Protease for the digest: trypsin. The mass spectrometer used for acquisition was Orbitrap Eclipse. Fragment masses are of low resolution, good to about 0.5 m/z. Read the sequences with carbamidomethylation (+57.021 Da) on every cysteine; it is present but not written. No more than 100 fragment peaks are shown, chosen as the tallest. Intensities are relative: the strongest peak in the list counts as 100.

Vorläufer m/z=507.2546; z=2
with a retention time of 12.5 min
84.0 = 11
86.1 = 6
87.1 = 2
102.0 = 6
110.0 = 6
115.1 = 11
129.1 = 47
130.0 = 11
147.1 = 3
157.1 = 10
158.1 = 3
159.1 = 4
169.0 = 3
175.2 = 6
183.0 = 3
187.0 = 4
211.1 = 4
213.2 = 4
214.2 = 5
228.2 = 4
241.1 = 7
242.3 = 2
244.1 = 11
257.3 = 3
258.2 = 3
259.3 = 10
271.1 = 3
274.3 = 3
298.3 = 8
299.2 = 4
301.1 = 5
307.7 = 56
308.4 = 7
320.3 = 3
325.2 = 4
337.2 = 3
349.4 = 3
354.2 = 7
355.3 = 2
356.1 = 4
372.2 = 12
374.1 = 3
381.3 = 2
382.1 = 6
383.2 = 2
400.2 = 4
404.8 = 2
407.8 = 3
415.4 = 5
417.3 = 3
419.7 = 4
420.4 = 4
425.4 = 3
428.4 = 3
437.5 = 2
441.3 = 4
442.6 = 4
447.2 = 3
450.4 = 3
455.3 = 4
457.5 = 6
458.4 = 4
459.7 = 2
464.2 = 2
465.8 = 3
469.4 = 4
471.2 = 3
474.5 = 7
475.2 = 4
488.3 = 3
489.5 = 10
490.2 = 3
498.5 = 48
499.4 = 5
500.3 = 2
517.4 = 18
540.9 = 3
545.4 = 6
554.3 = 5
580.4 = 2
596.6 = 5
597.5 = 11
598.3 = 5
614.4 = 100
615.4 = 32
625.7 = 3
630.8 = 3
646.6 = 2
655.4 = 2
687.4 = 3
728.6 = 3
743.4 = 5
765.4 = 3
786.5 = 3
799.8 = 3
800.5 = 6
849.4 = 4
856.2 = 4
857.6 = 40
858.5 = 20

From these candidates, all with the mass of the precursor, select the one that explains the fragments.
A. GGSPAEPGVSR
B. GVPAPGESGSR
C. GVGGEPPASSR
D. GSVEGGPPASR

(C)

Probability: 0.99
Peak labels:
y_1	175.2
y_3	349.4
y_5	517.4
y_5^2+	259.3
y_6	614.4
y_6^2+	307.7
y_7	743.4
y_8	800.5
y_9	857.6
b_2	157.1
b_3	214.2
b_4	271.1
b_5	400.2
y_2-18	244.1
y_6-17	597.5
a_2	129.1
y_7^2+ or a_5	372.2
p-18^2+	498.5
y_6-17 13C	598.3
y_6 13C	615.4
y_9 13C	858.5